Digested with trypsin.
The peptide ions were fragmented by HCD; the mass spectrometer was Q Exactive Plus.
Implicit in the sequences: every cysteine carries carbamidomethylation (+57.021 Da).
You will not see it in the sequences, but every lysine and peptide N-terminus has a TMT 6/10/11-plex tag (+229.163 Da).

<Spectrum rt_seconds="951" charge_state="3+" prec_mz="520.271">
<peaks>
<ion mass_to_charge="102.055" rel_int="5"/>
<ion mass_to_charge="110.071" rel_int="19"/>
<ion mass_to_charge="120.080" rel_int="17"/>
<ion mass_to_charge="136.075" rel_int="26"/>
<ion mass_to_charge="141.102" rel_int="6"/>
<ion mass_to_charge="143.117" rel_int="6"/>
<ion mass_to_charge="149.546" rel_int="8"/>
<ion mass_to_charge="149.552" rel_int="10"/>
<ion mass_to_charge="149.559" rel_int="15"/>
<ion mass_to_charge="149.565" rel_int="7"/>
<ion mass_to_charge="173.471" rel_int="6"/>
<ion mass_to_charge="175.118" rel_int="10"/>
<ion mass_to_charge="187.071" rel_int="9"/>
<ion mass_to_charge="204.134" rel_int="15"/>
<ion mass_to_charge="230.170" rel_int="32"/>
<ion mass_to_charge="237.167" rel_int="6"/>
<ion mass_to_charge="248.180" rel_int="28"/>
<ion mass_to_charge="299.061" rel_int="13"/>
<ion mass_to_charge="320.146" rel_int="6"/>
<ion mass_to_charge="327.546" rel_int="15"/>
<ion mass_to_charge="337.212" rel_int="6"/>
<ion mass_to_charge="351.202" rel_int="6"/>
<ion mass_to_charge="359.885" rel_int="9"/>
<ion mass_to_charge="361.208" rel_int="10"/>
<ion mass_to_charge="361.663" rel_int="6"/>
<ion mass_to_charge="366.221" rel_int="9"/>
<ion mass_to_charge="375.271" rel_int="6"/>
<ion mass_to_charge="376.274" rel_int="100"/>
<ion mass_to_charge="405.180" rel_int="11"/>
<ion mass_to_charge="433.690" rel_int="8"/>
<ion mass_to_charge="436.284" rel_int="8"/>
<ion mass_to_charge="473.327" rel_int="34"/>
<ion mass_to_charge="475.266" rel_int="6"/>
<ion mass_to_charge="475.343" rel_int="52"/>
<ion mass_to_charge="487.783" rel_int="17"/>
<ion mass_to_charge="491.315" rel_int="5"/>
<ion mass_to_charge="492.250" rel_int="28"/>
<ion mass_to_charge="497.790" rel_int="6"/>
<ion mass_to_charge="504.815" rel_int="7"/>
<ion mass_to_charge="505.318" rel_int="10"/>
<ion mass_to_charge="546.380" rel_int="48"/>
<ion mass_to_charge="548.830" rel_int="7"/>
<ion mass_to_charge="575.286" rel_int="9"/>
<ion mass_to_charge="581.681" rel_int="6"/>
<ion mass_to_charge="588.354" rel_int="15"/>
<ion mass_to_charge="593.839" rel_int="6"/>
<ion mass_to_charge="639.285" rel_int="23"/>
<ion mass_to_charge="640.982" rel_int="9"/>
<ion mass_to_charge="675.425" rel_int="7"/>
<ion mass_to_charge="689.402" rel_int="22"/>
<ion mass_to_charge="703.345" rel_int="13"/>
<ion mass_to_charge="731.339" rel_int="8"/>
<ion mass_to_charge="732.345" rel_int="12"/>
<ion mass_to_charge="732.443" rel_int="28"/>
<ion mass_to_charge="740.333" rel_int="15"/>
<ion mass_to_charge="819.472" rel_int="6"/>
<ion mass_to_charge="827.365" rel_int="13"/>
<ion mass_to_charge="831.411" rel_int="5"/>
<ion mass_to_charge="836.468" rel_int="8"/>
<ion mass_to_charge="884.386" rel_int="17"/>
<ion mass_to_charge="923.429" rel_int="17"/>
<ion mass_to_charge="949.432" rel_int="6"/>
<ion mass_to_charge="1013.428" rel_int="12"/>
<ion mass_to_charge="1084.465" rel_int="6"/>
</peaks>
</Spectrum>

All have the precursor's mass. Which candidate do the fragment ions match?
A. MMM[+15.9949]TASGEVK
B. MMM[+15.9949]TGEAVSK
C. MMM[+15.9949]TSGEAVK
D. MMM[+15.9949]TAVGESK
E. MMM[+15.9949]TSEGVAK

C, sequence MMM[+15.9949]TSGEAVK.

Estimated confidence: 98%
Peaks accounted for: immonium E = 102.06, tag ion = 230.17, b_1 = 361.21, y_1 = 376.27, y_2 = 475.34, b_2 = 492.25, y_3 = 546.38, b_3-CH4SO = 575.29, b_3 = 639.29, y_4 = 675.43, y_5 = 732.44, b_4 = 740.33, y_6 = 819.47, b_5 = 827.37, b_6 = 884.39, b_7-CH4SO = 949.43, b_7 = 1013.43, b_8 = 1084.47